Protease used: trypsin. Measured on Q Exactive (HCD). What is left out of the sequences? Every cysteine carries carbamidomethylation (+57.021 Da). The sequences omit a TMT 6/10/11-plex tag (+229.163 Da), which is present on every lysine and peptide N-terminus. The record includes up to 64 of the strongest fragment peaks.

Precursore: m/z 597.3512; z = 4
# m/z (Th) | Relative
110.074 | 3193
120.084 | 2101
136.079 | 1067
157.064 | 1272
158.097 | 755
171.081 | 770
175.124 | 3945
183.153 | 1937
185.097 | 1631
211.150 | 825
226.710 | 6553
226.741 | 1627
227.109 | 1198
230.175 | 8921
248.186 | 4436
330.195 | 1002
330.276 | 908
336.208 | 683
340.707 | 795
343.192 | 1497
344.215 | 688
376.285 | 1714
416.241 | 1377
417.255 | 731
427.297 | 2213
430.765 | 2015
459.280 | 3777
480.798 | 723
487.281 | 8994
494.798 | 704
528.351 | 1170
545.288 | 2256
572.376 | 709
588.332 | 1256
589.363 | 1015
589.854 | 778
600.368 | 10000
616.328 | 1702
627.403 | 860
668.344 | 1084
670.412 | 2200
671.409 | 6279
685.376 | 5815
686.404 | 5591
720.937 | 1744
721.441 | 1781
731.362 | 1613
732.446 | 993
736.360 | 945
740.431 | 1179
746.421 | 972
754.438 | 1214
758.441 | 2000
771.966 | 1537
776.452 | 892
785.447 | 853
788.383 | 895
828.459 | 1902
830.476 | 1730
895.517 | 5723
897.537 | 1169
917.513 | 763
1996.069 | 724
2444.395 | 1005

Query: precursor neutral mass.
The m/z less the proton mass (1.00728), all multiplied by 4, is 2385.376 Da.

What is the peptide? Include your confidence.
EGALASSTTSKPLPEVGQR (prob. 99%)

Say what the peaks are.
158.097 → y(1)-NH3
175.124 → y(1)
183.153 → int(PL-CO)
211.150 → int(PL)
227.109 → int(PE)
230.175 → cleaved tag
343.192 → y(6)^2
416.241 → b(2)
459.280 → y(4)
487.281 → b(3)
572.376 → a(4)
600.368 → b(4)
668.344 → y(6)-NH3
670.412 → y(10)^2
671.409 → b(5)
685.376 → y(6)
720.937 → y(11)^2
721.441 → y(11)^2 iso1
740.431 → b(6)-H2O
758.441 → b(6)
895.517 → y(8)

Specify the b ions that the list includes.
b2, b3, b4, b5 and b6.